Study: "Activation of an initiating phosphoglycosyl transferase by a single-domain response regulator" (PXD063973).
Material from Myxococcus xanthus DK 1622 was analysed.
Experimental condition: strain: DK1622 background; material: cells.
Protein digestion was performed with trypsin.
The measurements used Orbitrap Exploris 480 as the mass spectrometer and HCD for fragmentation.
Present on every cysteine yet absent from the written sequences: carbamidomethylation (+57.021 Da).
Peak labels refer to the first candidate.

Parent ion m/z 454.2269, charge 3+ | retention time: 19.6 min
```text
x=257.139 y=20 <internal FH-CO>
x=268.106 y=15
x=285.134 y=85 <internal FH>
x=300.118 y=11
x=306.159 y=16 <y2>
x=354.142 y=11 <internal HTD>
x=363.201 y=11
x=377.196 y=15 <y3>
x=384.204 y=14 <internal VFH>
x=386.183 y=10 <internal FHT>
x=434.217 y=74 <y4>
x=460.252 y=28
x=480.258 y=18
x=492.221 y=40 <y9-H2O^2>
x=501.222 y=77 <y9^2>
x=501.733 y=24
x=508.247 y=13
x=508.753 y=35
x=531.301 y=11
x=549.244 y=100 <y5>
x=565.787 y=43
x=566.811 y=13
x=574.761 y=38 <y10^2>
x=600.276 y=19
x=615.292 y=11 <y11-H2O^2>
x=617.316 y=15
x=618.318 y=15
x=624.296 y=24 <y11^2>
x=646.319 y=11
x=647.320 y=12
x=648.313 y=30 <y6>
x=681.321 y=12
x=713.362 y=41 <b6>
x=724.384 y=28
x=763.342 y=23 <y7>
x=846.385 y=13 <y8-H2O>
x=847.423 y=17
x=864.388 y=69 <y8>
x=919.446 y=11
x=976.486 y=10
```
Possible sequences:
1. LVFHTDVN[Deamidated]GAMR | firm, 99%
Elemental formula: C59H93N17O18S
Bond coverage: 10 of 11
Species: Myxococcus xanthus
Precursor neutral mass: 1359.659 Da